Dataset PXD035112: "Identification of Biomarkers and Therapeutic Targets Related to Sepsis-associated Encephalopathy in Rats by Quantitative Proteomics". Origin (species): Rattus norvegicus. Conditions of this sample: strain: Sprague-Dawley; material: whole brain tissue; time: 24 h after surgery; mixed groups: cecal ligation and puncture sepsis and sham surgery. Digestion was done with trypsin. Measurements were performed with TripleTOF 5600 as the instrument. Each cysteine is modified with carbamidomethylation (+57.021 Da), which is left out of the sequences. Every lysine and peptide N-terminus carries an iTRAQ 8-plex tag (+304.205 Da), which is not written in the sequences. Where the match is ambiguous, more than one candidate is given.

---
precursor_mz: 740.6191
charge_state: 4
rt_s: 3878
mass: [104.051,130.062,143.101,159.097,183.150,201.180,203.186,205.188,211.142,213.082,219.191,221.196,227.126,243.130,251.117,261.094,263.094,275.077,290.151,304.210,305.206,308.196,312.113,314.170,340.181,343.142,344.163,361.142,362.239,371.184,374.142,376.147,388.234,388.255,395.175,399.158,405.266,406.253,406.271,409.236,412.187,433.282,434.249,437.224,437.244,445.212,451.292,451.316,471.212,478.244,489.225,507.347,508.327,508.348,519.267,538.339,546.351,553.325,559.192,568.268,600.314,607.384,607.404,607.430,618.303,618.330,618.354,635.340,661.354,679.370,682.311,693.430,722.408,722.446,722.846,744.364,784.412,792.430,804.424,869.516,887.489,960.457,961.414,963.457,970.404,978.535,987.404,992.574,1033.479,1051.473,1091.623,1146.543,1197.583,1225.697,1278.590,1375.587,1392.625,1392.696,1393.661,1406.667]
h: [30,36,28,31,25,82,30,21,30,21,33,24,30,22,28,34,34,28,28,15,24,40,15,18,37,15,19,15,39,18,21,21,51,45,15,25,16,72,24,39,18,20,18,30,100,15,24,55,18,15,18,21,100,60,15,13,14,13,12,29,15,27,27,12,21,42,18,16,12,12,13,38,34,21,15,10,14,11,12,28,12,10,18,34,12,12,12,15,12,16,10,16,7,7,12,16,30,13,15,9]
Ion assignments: 104.051 (immonium M), 304.210 (y(3)^2), 406.253 (b(1)), 451.316 (y(1)), 508.348 (y(2)), 600.314 (b(3)-H2O), 607.404 (y(3)), 618.330 (b(3)), 722.446 (y(4)), 784.412 (y(11)^2), 804.424 (b(4)), 869.516 (y(5)), 1033.479 (b(6)-H2O), 1051.473 (b(6)), 1146.543 (b(7)-H2O), 1278.590 (b(8)), 1392.625 (b(9))
Ranked matches:
#1 TPDWCSLNNPPLEMMFDVGK 0.99
Molecular formula: C117[13C]14H203N31[15N]2O38S3
Error: -2.2 ppm
Matched intensity: 19%
Cleavages seen: 11 of 19
Protein: Actin related protein 10 (Actr10, A0A8I6A8R4)
Residues: 446-465